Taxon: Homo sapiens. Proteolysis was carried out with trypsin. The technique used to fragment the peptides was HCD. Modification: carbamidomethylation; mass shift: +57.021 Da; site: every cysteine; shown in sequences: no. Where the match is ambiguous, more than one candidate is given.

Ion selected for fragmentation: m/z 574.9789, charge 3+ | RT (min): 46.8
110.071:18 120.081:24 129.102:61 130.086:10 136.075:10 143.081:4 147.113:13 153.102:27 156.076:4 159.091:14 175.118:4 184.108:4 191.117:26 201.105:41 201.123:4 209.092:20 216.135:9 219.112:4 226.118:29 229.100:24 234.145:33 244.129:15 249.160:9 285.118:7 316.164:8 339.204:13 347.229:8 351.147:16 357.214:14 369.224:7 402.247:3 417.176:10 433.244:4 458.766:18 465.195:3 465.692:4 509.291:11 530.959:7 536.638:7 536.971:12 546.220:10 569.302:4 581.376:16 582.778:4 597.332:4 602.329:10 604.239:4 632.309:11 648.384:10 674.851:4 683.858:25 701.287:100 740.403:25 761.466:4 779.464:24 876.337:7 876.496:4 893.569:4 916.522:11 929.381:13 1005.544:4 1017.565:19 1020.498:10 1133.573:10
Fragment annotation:
110.071,immonium H
129.102,y1-18
130.086,y1-17
136.075,immonium Y
147.113,y1
159.091,immonium W
216.135,a2
226.118,b2-18
234.145,y2
244.129,b2
339.204,b3-18
347.229,y3
357.214,b3
433.244,internal GYVL
458.766,y8^2
509.291,y9^2
536.638,y13^3
536.971,y13^3 iso1
569.302,prec-17^3
582.778,b9^2
602.329,y10^2
632.309,b10^2
674.851,y11-18^2
683.858,y11^2
740.403,y12^2
779.464,y7
916.522,y8
1017.565,y9
Potential peptides:
1. DKLYWTHGYVLISK 0.99
Molecular formula: C83H123N19O21
Calculated mass: 1721.9141 Da
Explained intensity: 49%
Species: Homo sapiens
Observed mass: 1721.915 Da
Stretches of unproven order: G8-Y9